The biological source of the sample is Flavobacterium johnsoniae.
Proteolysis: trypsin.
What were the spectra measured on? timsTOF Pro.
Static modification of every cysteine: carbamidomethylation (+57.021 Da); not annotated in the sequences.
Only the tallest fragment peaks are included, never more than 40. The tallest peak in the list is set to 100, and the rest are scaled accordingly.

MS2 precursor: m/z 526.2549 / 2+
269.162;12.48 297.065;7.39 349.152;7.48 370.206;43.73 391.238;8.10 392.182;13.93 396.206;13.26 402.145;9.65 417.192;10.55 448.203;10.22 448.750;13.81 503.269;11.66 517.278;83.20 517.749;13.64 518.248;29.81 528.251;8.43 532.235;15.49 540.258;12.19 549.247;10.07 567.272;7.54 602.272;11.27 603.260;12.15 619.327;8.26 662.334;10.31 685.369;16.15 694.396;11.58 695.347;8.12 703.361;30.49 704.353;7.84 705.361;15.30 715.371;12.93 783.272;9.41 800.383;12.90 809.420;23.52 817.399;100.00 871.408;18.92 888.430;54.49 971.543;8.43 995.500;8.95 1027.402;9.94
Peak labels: 269.162 (y2 +LH); 370.206 (y3 +T); 517.278 (y4 +F); 703.361 (y5 +W); 817.399 (y6 +N); 888.430 (y7 +A); 349.152 (b3 +YAN); 800.383 (y6-NH3); 871.408 (y7-NH3); 517.749 (p-NH3++); 549.247 (internal NWFT)
Top hit: YANWFTLH (secure, 99%)
Modified residues: none; Molecular formula: C52H66N12O12; Theoretical neutral mass: 1050.4923 Da; Backbone bonds with an ion: 6 of 7; Protein match: TonB-linked outer membrane protein, SusC/RagA family (SAMN05444388_10228, A0A1M5IBV6); Protein positions: 549-556; Measured neutral mass: 1050.495 Da; Specificity: one end was not made by the enzyme; Stretches of unproven order: L7-H8